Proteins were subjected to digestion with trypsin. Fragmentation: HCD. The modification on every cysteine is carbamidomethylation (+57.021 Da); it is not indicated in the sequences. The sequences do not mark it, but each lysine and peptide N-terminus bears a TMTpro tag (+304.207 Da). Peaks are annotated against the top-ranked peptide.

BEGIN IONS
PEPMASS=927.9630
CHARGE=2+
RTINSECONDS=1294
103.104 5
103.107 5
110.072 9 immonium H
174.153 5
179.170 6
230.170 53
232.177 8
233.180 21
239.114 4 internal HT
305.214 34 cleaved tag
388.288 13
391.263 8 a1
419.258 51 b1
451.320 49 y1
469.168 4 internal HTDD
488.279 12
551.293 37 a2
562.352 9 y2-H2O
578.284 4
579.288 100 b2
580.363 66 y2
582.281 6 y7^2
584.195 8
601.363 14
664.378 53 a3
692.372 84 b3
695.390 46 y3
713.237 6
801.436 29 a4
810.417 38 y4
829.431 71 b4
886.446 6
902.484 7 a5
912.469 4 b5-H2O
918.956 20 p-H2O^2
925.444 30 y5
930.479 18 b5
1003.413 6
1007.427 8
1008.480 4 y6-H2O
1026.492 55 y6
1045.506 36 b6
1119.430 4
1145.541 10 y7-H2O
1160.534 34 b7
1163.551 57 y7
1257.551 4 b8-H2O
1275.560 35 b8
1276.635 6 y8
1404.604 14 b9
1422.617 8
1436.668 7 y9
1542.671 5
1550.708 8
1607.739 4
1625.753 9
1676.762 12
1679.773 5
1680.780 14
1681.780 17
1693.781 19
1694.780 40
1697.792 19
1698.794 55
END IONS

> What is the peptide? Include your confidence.
1. NCIHTDDDEK (99%)

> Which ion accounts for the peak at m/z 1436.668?
The ion observed at m/z 1436.668 is y9. It represents the last 9 residues (CIHTDDDEK), charge 1+.

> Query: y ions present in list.
y1, y2, y3, y4, y5, y6, y7, y8 and y9.